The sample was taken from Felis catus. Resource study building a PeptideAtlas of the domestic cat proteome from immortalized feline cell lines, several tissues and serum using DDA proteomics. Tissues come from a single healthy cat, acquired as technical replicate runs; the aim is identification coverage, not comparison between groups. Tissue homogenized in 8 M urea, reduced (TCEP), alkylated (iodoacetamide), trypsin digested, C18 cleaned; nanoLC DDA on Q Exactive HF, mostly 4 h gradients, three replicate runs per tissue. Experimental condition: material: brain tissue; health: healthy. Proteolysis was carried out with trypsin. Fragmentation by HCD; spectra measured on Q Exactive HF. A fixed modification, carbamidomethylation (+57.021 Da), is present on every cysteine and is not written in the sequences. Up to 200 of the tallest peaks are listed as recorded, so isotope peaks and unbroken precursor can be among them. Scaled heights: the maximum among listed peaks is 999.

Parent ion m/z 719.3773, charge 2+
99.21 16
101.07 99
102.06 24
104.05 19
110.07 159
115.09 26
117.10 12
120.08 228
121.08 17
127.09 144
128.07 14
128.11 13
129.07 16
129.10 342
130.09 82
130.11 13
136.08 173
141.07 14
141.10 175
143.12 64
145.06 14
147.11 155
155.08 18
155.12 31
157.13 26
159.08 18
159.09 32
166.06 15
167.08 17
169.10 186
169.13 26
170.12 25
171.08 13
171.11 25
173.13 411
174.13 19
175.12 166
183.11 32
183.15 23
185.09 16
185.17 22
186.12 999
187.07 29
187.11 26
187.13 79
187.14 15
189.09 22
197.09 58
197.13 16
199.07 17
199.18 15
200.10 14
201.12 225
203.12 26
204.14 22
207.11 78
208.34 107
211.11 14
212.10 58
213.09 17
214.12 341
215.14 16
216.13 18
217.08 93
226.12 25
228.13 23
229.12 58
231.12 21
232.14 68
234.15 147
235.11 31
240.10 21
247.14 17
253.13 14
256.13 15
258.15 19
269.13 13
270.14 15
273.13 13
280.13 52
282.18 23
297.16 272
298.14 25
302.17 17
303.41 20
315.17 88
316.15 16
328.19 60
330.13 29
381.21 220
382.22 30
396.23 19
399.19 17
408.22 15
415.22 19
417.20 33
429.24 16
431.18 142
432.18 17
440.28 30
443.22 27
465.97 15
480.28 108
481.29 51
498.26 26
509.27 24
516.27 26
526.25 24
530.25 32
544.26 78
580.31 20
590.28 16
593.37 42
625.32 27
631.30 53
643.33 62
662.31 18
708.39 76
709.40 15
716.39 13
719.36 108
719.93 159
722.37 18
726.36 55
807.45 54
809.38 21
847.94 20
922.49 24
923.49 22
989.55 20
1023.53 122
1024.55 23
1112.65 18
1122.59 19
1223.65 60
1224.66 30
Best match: NVTVTDVDIVFSK at M+1
Confidence in the match: 0.45
Alternatives: N[Deamidated]VTVTDVDIVFSK (0.10)
Deamidation and a 13C precursor both add about 1 Da.
Peak labels for the leading candidate:
147.11 y1
234.15 y2
381.21 y3
480.28 y4
593.37 y5
708.39 y6
807.45 y7
922.49 y8
1023.53 y9
1122.59 y10
1223.65 y11
214.12 b2
315.17 b3
129.10 y1-H2O
130.09 y1-NH3
216.13 y2-H2O
197.09 b2-NH3
297.16 b3-H2O
298.14 b3-NH3
396.23 b4-H2O
498.26 b5-NH3
186.12 a2
173.13 internal-VT-CO
183.11 internal-VT-H2O
189.09 internal-TD-CO
199.07 internal-TD-H2O
201.12 internal-VT
207.11 internal-FS-CO
217.08 internal-TD
229.12 internal-DI
235.11 internal-FS
247.14 internal-VF
302.17 internal-TVT
316.15 internal-VTD
328.19 internal-VDI
330.13 internal-DVD
415.22 internal-VTDV
417.20 internal-TVTD
431.18 internal-TDVD
443.22 internal-DVDI
120.08 immonium F
121.08 immonium F isotope
130.11 y1-H2O isotope
174.13 internal-VT-CO isotope
187.13 a2 isotope
382.22 y3 isotope
432.18 internal-TDVD isotope
481.29 y4 isotope
923.49 y8 isotope